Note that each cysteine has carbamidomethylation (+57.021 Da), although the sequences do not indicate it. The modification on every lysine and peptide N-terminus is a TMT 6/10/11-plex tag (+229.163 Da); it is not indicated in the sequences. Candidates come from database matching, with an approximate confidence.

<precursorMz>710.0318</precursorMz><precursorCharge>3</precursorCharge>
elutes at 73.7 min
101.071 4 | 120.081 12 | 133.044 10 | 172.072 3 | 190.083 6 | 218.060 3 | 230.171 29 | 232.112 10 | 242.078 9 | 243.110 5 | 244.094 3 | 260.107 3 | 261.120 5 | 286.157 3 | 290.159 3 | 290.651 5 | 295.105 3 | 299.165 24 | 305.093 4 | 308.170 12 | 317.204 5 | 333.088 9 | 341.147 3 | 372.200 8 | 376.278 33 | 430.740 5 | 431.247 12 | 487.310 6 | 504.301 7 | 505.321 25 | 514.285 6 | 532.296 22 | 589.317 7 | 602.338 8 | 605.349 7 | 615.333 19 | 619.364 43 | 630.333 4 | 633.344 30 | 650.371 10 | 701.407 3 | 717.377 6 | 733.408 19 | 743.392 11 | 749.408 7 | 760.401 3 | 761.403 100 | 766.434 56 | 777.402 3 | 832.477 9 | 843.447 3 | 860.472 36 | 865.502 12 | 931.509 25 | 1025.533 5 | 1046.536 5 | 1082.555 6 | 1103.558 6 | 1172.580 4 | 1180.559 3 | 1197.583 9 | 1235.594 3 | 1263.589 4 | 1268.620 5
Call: SNTTQVAN[+0.9840]GCVFNEK, 0.99
Formula: C84[13C]8H148N22[15N]2O31S | Monoisotopic mass: 2127.0672 Da | Cleavages seen: 14 of 14 | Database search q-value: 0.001 | Protein's organism: Desulfitobacterium hafniense | Neutral mass: 2127.074 Da
Annotated peaks: imm. Q 101.071 | imm. F 120.081 | imm. C(cam) 133.044 | internal-GC 218.060 | cleaved tag 230.171 | internal-CV-CO 232.112 | internal-NE 244.094 | internal-CV 260.107 | b1 317.204 | internal-N[+0.9840]GC 333.088 | y1 376.278 | b2 431.247 | y2-H2O 487.310 | a3 504.301 | y2 505.321 | b3-H2O 514.285 | b3 532.296 | y3-NH3 602.338 | a4 605.349 | b4-H2O 615.333 | y3 619.364 | b4 633.344 | a5 733.408 | b5-H2O 743.392 | y4-NH3 749.408 | b5 761.403 | y4 766.434 | a6 832.477 | b6-NH3 843.447 | b6 860.472 | y5 865.502 | b7 931.509 | y6 1025.533 | b8 1046.536 | y7 1082.555 | b9 1103.558 | y8-NH3 1180.559 | y8 1197.583 | a10 1235.594 | b10 1263.589 | y9 1268.620

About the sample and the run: The sample was prepared from Desulfitobacterium hafniense DCB-2. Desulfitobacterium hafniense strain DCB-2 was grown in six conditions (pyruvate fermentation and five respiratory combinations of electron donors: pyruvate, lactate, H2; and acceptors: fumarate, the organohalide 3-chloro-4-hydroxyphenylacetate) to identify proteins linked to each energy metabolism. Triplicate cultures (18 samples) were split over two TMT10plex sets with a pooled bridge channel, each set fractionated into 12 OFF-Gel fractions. Recorded for this sample: strain: DCB-2; material: cells; extract: OFF-Gel peptide fraction; fraction: 01. Proteins were subjected to digestion with trypsin. MS/MS on Orbitrap Fusion Lumos, fragmentation by HCD.